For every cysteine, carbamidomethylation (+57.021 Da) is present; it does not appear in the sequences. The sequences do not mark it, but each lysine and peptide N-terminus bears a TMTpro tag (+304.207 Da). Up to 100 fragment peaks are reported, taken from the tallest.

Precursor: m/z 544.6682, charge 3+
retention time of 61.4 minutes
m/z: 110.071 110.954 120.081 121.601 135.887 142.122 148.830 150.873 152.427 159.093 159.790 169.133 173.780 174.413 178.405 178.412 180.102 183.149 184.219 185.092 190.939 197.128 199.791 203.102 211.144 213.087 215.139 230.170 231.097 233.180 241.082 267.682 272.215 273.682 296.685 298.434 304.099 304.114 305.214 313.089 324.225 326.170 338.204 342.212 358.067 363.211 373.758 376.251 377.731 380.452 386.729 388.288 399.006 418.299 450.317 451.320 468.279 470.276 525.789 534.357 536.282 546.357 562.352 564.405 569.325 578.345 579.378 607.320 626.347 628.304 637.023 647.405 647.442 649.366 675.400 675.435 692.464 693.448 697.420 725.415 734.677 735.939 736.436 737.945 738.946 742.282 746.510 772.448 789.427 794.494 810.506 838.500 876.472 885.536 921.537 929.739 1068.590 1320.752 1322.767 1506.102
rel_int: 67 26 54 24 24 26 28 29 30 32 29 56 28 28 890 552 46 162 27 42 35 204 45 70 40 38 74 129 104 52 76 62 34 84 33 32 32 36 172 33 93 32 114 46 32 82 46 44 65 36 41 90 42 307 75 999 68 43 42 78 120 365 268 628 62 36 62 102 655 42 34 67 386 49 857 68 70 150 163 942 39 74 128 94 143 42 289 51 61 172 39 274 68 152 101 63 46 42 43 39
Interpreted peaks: 451.320: y1 | 564.405: y2 | 693.448: y3 | 794.494: y4 | 468.279: b1 | 569.325: b2 | 626.347: b3 | 725.415: b4 | 838.500: b5 | 1068.590: b7 | 675.435: y3-H2O | 921.537: b6-H2O | 697.420: a4 | 810.506: a5 | 305.214: intact tag
Hits:
#1 YTGVLTELK, probability 99%
Monoisotopic mass: 1630.9791 Da | Error: +2.2 ppm | Intensity explained: 35% | Organism: Homo sapiens | Residues whose order the peaks leave open: none

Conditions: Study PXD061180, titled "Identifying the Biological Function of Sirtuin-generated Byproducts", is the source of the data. Species of origin: Homo sapiens. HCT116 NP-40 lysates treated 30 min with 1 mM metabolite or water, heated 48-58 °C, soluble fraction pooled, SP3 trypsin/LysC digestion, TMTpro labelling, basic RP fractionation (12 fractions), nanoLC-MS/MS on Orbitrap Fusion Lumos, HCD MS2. Experimental condition: strain: HCT116; material: cell lysate; extract: soluble fraction after 48-58 °C heat gradient; multiplexed treatments: water control, O-acetyl-ADP-ribose, ADP-ribose, nicotinamide, NAD, AMP (1 mM each). Protein cleavage by trypsin. Instrument: Orbitrap Fusion Lumos, HCD.